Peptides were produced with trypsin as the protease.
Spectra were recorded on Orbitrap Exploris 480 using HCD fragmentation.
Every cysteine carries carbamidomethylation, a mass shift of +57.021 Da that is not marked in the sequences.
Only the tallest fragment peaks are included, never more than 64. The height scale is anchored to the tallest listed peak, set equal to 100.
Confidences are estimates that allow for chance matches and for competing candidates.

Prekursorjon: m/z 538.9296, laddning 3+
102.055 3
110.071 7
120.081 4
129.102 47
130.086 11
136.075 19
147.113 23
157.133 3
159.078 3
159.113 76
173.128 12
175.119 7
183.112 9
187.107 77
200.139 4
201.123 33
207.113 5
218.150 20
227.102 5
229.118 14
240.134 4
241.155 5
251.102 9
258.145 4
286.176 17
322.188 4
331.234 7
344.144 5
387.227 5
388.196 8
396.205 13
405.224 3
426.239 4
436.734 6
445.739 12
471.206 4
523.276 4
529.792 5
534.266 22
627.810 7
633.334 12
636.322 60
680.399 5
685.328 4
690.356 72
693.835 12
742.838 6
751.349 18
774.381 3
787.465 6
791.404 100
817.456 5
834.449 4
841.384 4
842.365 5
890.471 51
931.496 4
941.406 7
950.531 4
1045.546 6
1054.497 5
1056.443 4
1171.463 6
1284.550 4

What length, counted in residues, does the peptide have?
14 residues.

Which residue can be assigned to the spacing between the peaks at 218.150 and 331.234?
The spacing comes out at 113.084. That corresponds to leucine or isoleucine (L/I), residue mass 113.084.

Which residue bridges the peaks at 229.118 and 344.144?
The step is 115.026; aspartate (D) has residue mass 115.027 and matches it.

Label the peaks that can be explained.
147.113 is y1 +K | 218.150 is y2 +A | 331.234 is y3 +I | 680.399 is y6 +SYV | 817.456 is y7 +H | 931.496 is y8 +N | 1045.546 is y9 +N | 523.276 is y9^2 | 636.322 is y11^2 +PE | 693.835 is y12^2 +D | 751.349 is y13^2 +D | 229.118 is b2 +ID | 344.144 is b3 +D | 1284.550 is b11 | 129.102 is y1-H2O | 130.086 is y1-NH3 | 200.139 is y2-H2O | 627.810 is y11-NH3^2 | 685.328 is y12-NH3^2 | 742.838 is y13-NH3^2 | 201.123 is a2 | 102.055 is immonium E | 110.071 is immonium H | 136.075 is immonium Y

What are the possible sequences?
IDDPENNHSYVIAK (99%)

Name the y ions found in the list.
y1, y2, y3, y6, y7, y8, y9, y11, y12 and y13.

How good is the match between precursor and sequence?
Taking 538.9301 as the calculated m/z, the error equals -1.0 ppm.

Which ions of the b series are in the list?
b2, b3 and b11.